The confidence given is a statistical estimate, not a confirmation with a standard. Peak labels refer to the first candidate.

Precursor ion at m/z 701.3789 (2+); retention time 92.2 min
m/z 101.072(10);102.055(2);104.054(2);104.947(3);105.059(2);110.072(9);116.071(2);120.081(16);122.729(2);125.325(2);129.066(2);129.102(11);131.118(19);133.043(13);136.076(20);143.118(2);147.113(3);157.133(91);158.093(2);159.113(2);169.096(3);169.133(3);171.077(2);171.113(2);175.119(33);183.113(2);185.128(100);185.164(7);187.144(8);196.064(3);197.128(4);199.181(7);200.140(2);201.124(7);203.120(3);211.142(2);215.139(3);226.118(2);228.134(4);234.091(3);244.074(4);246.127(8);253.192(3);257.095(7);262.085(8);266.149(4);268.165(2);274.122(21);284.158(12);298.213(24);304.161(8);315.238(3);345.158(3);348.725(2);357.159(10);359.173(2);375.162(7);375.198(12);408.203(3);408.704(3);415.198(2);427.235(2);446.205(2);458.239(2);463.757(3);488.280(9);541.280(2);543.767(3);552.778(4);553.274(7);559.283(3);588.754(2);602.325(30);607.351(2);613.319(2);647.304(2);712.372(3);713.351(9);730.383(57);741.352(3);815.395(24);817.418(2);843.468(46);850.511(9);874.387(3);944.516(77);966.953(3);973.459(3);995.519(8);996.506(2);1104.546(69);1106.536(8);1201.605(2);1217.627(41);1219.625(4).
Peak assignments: {"101.072": "Q immonium", "102.055": "E immonium", "133.043": "C(cam) immonium", "157.133": "a2", "158.093": "y1-NH3", "175.119": "y1", "185.128": "b2", "187.144": "int(TI-CO)", "197.128": "int(TI-H2O)", "200.140": "int(NL-CO)", "215.139": "int(TI)", "228.134": "int(NL)", "234.091": "int(C(cam)T-CO)", "244.074": "int(C(cam)T-H2O)", "246.127": "int(LC(cam)-CO)", "262.085": "int(C(cam)T)", "274.122": "int(LC(cam))", "298.213": "b3", "304.161": "y2", "375.198": "y3", "458.239": "b4", "463.757": "y8-H2O^2", "488.280": "y4", "541.280": "b5-H2O", "543.767": "y9-H2O^2", "552.778": "y9^2", "602.325": "y5", "712.372": "y6-H2O", "713.351": "y6-NH3", "730.383": "y6", "843.468": "y7", "944.516": "y8", "1104.546": "y9", "1217.627": "y10"}
Likeliest peptide: AILC(cam)TIQNLAER (very strong)
Precursor error: -1.0 ppm | Intensity explained: 71% | Bonds covered: 10 of 11 | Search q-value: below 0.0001 | Neutral mass: 1400.743 Da | Order not fixed by the main ion series: A1-I2

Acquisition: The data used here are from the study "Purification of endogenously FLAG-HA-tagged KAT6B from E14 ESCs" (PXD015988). The biological source of the sample is Mus musculus. Conditions of this sample: strain: E14 embryonic stem cells; material: nuclear extract; genotype: endogenous N-terminal FLAG-HA-tagged Kat6b; treatment: FLAG affinity purification, bait KAT6B; extract: anti-FLAG pull-down eluate, in-gel trypsin digest. Digestion of the proteins employed trypsin. Acquisition details: instrument Orbitrap Fusion Lumos, fragmentation HCD.